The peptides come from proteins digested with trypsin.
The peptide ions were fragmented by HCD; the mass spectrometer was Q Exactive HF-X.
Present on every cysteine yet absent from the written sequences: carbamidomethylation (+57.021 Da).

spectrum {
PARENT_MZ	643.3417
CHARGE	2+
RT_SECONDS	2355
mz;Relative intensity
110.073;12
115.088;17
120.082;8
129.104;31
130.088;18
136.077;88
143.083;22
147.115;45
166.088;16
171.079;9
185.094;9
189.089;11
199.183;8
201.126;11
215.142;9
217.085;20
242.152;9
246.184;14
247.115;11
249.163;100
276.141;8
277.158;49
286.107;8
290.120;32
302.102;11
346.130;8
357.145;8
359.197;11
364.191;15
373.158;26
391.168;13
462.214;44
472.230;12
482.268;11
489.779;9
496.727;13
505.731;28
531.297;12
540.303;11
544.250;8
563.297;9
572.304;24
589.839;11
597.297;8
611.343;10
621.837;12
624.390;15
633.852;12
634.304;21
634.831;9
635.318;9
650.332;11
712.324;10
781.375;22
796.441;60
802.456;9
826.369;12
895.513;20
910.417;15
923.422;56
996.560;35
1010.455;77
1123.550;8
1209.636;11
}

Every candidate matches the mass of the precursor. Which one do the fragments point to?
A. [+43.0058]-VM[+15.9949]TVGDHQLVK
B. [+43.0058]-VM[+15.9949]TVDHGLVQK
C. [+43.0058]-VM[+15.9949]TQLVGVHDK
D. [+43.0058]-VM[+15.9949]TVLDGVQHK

A = [+43.0058]-VM[+15.9949]TVGDHQLVK. Matched ions (b and y): 10 for A, 8 for B, 7 for C and 8 for D.

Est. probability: 90%
Fragment annotation: y1 +K (147.12), y2 +V (246.18), y5 +HQL (624.39), y7 +GD (796.44), y8 +V (895.51), y9 +T (996.56), y10(2+) +M[+15.9949] (572.30), b1 +[+43.0058]-V (143.08), b2 +M[+15.9949] (290.12), b3 +T (391.17), y1-H2O (129.10), y1-NH3 (130.09), y9-H2O(2+) (489.78), y10-CH4SO(2+) (540.30), y10-H2O(2+) (563.30), b3-H2O (373.16), b4-H2O (472.23), a1 (115.09), parent-CH4SO(2+) (611.34), parent-NH3(2+) (634.83), imm H (110.07)